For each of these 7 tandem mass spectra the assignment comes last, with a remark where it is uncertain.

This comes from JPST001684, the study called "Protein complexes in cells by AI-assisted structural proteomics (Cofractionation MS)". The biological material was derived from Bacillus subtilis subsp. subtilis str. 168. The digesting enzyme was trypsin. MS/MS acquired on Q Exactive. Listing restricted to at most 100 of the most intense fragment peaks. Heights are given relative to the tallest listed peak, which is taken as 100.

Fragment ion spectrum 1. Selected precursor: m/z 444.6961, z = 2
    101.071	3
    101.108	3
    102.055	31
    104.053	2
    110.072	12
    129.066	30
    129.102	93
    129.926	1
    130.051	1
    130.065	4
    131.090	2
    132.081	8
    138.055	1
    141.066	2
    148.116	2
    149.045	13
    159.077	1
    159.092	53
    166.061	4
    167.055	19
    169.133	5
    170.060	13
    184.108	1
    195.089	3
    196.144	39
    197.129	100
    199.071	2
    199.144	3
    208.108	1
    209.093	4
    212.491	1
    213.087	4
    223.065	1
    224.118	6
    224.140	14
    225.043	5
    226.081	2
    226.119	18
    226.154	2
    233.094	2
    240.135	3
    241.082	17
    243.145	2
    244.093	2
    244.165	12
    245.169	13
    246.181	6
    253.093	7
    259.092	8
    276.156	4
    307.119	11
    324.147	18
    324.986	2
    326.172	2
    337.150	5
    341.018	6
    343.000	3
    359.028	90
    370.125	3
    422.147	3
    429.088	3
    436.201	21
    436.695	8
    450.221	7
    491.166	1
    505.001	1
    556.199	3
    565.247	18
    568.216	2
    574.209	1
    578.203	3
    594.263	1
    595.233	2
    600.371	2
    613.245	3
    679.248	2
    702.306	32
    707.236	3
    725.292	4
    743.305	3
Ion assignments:
276.16 → y2
450.22 → y4
565.25 → y5
702.31 → y6
324.15 → b2
613.25 → b5
307.12 → b5^2
129.10 → y1-H2O
595.23 → b5-H2O
101.11 → Imm-K
102.06 → Imm-E
110.07 → Imm-H
159.09 → Imm-W
Peptide call: WHDSSEK, 25%; else another sequence or form, 75%
Measured neutral mass: 887.378 Da

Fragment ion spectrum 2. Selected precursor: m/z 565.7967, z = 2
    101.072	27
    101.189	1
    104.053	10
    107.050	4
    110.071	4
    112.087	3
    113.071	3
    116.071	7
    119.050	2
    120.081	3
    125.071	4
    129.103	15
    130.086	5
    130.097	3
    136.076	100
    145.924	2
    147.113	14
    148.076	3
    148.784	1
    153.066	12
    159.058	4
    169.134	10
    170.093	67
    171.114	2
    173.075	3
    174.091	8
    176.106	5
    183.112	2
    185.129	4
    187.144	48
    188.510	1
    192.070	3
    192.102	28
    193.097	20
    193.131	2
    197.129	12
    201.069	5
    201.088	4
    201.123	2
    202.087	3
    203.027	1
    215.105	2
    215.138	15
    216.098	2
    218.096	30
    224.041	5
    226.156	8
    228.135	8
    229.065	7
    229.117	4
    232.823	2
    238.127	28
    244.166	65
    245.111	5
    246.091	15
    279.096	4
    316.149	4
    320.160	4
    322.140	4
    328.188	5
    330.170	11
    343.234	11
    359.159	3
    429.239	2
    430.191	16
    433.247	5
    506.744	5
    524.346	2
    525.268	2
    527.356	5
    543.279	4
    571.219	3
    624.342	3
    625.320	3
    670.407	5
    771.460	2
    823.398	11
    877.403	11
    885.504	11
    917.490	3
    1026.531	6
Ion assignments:
147.11 → y1
244.17 → y2
343.23 → y3
527.36 → y5
670.41 → y6
771.46 → y7
885.50 → y8
246.09 → b2
129.10 → y1-H2O
130.09 → y1-NH3
226.16 → y2-H2O
229.07 → b2-NH3
218.10 → a2
316.15 → int. TE(me)A
328.19 → int. E(me)AI
359.16 → int. NTE(me)
430.19 → int. NTE(me)A
104.05 → Imm-M
Peptide call: NMNTE(me)AIVPK, 90%
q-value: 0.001
Measured neutral mass: 1129.579 Da

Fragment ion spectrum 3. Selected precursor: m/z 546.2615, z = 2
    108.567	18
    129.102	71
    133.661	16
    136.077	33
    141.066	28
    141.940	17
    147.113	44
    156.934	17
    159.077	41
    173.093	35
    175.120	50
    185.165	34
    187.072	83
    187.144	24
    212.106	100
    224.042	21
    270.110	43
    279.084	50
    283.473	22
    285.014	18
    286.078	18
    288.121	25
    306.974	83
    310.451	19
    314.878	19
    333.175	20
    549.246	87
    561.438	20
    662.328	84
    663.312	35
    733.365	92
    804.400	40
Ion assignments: none made
Peptide call: none found
Measured neutral mass: 1090.508 Da

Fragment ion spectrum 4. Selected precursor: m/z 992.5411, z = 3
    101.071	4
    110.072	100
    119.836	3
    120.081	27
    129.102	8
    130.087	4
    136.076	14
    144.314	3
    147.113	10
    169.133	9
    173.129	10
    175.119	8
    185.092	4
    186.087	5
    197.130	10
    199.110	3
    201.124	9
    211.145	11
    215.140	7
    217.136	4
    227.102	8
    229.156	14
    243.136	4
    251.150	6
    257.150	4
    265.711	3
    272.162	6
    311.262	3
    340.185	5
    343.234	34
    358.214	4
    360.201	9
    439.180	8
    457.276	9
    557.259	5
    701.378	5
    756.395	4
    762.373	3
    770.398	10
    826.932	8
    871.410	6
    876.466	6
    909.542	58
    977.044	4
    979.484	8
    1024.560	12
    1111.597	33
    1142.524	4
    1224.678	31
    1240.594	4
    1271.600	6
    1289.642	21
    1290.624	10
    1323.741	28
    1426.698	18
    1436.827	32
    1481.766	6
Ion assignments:
147.11 → y1
343.23 → y3
457.28 → y4
909.54 → y8
1024.56 → y9
1111.60 → y10
1224.68 → y11
1323.74 → y12
1436.83 → y13
257.15 → b2
557.26 → b5
756.40 → b7
871.41 → b8
1289.64 → b12
1426.70 → b13
770.40 → b14^2
826.93 → b15^2
876.47 → b16^2
129.10 → y1-H2O
130.09 → y1-NH3
229.16 → a2
169.13 → int. PV-CO
173.13 → int. LS-CO
186.09 → int. GQ
197.13 → int. PV
201.12 → int. LS
215.14 → int. EL-CO
227.10 → int. PE
243.14 → int. EL
251.15 → int. HL
340.19 → int. PEL
101.07 → Imm-Q
110.07 → Imm-H
120.08 → Imm-F
Peptide call: E(me)LGQDKADIFSAHLLVLSDPELLNPVK, 70%; else ELGQD(me)KADIFSAHLLVLSDPELLNPVK, 15%; else another sequence or form, 15%
Measured neutral mass: 2974.601 Da

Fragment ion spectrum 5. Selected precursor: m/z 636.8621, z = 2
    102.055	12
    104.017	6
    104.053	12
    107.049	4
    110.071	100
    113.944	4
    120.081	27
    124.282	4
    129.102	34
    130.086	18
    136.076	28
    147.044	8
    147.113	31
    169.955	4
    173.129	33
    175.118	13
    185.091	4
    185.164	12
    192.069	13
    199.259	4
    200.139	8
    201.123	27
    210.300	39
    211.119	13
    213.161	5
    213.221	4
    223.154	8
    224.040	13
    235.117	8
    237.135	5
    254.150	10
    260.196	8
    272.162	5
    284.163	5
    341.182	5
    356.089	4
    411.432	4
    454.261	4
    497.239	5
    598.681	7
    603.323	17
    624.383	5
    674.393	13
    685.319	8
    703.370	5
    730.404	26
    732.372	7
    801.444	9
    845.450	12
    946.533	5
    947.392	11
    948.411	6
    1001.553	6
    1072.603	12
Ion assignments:
175.12 → y1
730.40 → y6
801.44 → y7
1001.55 → y9
1072.60 → y10
201.12 → b2
272.16 → b3
254.15 → b3-H2O
341.18 → b4-H2O
454.26 → b5-H2O
173.13 → a2
Peptide call: TVASLAPE(me)TTIR, 35%; else another sequence or form, 65%
Measured neutral mass: 1271.710 Da

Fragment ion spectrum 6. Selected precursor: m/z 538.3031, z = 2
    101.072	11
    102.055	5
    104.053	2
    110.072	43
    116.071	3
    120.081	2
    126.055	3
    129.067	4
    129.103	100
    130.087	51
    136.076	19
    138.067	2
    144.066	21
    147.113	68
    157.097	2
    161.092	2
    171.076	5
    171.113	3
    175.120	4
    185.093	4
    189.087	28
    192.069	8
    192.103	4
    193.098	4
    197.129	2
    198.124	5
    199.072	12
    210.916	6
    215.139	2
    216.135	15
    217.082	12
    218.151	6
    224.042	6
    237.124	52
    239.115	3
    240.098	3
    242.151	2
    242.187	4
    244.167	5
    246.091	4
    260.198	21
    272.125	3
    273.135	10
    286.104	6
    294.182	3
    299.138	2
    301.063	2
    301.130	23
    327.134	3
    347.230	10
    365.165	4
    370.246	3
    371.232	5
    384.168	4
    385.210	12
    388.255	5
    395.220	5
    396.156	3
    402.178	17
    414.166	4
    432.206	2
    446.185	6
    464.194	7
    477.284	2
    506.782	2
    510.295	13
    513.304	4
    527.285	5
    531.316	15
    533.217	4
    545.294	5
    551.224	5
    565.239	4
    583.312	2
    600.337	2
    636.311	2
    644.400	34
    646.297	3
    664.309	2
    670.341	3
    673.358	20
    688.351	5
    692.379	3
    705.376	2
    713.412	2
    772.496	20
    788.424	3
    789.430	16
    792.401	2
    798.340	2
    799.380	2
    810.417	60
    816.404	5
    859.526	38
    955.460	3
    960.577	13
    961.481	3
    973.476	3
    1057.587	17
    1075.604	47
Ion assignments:
147.11 → y1
260.20 → y2
388.26 → y3
531.32 → y4
644.40 → y5
772.50 → y6
859.53 → y7
960.58 → y8
217.08 → b2
432.21 → b4
545.29 → b5
688.35 → b6
816.40 → b7
129.10 → y1-H2O
130.09 → y1-NH3
242.19 → y2-H2O
370.25 → y3-H2O
371.23 → y3-NH3
513.30 → y4-H2O
199.07 → b2-H2O
286.10 → b3-H2O
527.29 → b5-H2O
670.34 → b6-H2O
799.38 → b7-NH3
189.09 → a2
1075.60 → precursor
385.21 → int. LE(me)Q
101.07 → Imm-Q
Peptide call: DTSKLE(me)QIK, 90%
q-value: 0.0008
Measured neutral mass: 1074.592 Da

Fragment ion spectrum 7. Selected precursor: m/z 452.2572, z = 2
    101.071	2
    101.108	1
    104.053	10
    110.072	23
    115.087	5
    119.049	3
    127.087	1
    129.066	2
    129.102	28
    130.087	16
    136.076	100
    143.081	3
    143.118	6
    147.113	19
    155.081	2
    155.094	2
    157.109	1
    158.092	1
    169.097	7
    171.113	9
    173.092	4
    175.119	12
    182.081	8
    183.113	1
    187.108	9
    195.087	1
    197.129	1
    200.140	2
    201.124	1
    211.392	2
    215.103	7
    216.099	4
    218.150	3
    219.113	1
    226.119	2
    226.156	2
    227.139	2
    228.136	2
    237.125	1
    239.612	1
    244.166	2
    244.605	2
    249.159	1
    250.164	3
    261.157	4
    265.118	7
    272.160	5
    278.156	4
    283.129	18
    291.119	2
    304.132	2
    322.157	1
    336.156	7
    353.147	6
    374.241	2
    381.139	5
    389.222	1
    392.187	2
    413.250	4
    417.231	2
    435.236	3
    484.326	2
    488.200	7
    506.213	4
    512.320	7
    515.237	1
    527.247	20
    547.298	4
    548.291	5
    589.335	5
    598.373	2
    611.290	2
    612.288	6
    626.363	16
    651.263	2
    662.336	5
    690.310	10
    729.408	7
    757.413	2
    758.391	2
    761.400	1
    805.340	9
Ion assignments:
147.11 → y1
278.16 → y2
413.25 → b3
512.32 → b4
626.36 → b5
757.41 → b6
129.10 → y1-H2O
130.09 → y1-NH3
729.41 → y6-H2O
484.33 → a4
101.11 → Imm-K
104.05 → Imm-M
Peptide call: RLE(me)VNMK, 70%; else R(me)LEVNMK, 15%
Measured neutral mass: 902.500 Da